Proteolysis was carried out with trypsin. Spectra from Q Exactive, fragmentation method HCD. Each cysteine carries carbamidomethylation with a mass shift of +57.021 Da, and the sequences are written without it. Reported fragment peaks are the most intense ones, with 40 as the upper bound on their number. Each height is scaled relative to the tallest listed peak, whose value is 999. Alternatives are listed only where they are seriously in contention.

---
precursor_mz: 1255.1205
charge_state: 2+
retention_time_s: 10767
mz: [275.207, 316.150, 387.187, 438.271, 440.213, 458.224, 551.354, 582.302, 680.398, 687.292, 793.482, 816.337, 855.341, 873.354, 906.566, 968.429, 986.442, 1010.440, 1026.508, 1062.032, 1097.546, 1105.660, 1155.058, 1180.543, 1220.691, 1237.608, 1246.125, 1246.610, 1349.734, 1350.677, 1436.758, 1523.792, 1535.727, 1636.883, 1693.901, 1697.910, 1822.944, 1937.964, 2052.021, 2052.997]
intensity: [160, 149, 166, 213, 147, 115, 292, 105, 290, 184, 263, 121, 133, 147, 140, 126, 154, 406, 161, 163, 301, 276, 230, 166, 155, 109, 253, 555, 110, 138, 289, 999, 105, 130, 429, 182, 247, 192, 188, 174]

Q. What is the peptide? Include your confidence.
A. SIDAANDEGISSEDQALLELYKK (confident, 99%)

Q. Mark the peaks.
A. y2 275.21, b3 316.15, b4 387.19, y3 438.27, b5-18 440.21, b5 458.22, y4 551.35, y5 680.40, b7 687.29, y6 793.48, b8 816.34, b9-18 855.34, b9 873.35, y7 906.57, b10-18 968.43, b10 986.44, y18^2+ 1026.51, y19^2+ 1062.03, y20^2+ 1097.55, y9 1105.66, y21^2+ 1155.06, y10 1220.69, precursor-17^2+ 1246.61, y11 1349.73, y12 1436.76, y13 1523.79, y14 1636.88, y15 1693.90, y16 1822.94, y17 1937.96, y18 2052.02

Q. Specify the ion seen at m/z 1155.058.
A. The peak at m/z 1155.058 comes from y21^2+, that is, the last 21 residues (DAANDEGISSEDQALLELYKK), charge 2+.

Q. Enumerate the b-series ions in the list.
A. b3, b4, b5, b7, b8, b9 and b10.

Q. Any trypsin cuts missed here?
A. Total missed: 1 (after K22).